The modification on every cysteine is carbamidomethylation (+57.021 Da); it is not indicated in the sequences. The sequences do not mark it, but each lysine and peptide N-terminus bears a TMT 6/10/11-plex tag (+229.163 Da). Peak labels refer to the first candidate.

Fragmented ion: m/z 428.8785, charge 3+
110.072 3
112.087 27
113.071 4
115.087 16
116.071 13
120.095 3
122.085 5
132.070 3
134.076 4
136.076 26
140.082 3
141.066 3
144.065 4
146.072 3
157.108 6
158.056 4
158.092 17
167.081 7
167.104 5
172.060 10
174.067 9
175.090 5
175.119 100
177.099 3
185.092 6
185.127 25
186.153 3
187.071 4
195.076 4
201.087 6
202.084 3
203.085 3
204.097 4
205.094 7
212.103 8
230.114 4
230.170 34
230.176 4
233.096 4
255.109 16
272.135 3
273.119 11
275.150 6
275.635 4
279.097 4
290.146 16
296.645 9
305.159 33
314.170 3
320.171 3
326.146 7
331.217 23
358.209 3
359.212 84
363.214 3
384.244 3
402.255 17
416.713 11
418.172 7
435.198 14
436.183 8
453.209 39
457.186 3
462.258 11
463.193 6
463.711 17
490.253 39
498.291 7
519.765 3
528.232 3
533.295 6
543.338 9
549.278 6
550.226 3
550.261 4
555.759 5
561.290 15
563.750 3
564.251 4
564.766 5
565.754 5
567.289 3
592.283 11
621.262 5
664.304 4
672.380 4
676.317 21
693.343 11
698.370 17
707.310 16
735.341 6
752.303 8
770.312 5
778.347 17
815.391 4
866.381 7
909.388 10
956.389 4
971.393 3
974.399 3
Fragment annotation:
mz,ion
175.119,y1 +R
290.146,y2 +D
453.209,y3 +Y
305.159,y4 2+ +R
463.711,y7 2+ +MAD
359.212,b1 +E
490.253,b2 +M
561.290,b3 +A
676.317,b4 +D
416.713,b5 2+ +R
555.759,b7 2+ +YD
157.108,y1-H2O
158.092,y1-NH3
272.135,y2-H2O
273.119,y2-NH3
435.198,y3-H2O
436.183,y3-NH3
592.283,y4-NH3
296.645,y4-NH3 2+
707.310,y5-NH3
778.347,y6-NH3
909.388,y7-NH3
815.391,b5-NH3
331.217,a1
462.258,a2
533.295,a3
175.090,int. MA-CO
187.071,int. AD
203.085,int. MA
279.097,int. YD
320.171,int. RY
550.226,int. DRYD
112.087,immonium R-NH3
136.076,immonium Y
230.170,cleaved tag
Match: EMADRYDR
Probability correct: 99%
Chemical formula: C50[13C]4H86N15[15N]O18S; Theoretical neutral mass: 1283.6131 Da; Observed mass: 1283.614 Da; Residues whose order the peaks leave open: none

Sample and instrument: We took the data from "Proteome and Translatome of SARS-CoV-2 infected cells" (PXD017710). Sampled organism(s): Homo sapiens. Sample details: run type: fraction series; material: cells; fraction: 1. Protein cleavage by trypsin. The mass spectrometer used was Q Exactive HF, with HCD as the fragmentation method.